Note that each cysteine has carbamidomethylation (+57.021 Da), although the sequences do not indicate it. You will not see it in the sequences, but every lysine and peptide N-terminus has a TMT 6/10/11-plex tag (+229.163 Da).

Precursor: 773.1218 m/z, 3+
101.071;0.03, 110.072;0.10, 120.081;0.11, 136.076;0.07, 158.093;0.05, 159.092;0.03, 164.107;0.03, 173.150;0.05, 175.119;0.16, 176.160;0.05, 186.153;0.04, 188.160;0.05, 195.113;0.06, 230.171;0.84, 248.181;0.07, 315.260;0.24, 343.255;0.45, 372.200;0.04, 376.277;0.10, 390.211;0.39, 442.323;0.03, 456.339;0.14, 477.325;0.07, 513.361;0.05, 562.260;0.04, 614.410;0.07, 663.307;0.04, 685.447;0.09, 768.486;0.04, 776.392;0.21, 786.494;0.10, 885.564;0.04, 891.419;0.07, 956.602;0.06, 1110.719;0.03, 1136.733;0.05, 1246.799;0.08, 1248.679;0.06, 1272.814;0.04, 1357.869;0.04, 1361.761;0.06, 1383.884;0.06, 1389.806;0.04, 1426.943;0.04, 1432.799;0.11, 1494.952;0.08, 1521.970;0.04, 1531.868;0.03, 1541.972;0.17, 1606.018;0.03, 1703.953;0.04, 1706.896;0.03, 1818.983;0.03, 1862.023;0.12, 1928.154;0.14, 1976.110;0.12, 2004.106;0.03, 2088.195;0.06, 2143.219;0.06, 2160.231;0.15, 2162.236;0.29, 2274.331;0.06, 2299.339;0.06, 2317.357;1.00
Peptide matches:
1. LIGTATVALKDLTGDQSR (near certain, 99%)
Precursor error: +0.7 ppm; Share of listed intensity explained: 69%; Stretches of unproven order: G14-D15, Q16-S17
Peak identities:
Imm-Q 101.07
y1-17 158.09
y1 175.12
tag ion 230.17
a1 315.26
b1 343.26
y3-18 372.20
y3 390.21
b2 456.34
b3 513.36
y5 562.26
b4 614.41
y6 663.31
b5 685.45
b6-18 768.49
y7 776.39
b6 786.49
b7 885.56
y8 891.42
b8 956.60
y9 1248.68
y10 1361.76
b10 1426.94
y11 1432.80
y12 1531.87
b11 1541.97
y14 1703.95
y16 1862.02
b15 1928.15
precursor 2317.36

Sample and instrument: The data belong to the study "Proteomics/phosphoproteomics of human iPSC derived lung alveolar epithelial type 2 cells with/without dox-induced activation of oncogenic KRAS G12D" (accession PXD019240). Sample organism: Homo sapiens. Sample details: strain: iPSC line with NKX2-1 GFP and SFTPC tdTomato reporters; material: iPSC-derived alveolar epithelial type 2 cells; genotype: doxycycline-inducible KRAS G12D in AAVS1; extract: whole proteome; tmt mix: doxycycline vs vehicle. Peptides were produced with trypsin as the protease. Mass spectrometer used: Q Exactive HF-X. Multiply charged fragments may be listed at their singly charged m/z, since the data were charge-deconvoluted.